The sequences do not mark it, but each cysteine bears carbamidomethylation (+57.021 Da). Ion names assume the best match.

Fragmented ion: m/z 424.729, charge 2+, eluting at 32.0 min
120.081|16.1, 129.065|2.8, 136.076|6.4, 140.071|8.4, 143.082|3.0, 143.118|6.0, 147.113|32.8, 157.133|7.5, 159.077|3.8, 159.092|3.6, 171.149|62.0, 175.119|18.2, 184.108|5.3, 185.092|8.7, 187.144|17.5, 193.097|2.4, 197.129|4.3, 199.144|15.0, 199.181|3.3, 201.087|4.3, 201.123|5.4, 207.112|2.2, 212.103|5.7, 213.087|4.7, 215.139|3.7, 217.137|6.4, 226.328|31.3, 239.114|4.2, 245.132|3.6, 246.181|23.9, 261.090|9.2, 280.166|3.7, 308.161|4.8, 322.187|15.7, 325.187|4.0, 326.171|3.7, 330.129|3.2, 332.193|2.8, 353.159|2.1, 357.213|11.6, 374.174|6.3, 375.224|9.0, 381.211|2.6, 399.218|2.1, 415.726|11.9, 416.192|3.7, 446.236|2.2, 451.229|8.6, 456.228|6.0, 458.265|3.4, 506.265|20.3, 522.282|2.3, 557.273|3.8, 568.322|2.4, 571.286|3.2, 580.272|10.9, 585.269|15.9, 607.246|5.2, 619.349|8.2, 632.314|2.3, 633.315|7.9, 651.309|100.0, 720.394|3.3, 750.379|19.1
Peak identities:
y1 147.113
y2 246.181
y3 375.224
y4 506.265
y5 619.349
y6 720.394
y3-H2O 357.213
b2-H2O 212.103
b2-NH3 213.087
b3-H2O 325.187
b3-NH3 326.171
b4-H2O 456.228
b5-H2O 585.269
p-H2O++ 415.726
internal LME 374.174
Matches: {"QTLMEVK": "very high"}
PTMs: none | Monoisotopic mass: 847.4473 Da | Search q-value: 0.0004 | Taxon: Rattus norvegicus

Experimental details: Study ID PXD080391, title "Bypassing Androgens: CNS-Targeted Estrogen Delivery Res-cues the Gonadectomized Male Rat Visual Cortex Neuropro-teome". The sample originates from Rattus norvegicus. Recorded for this sample: strain: Brown Norway; material: visual cortex; treatment: orchiectomy. Enzyme used for proteolysis: trypsin. Mass spectrometer: Orbitrap Exploris 480.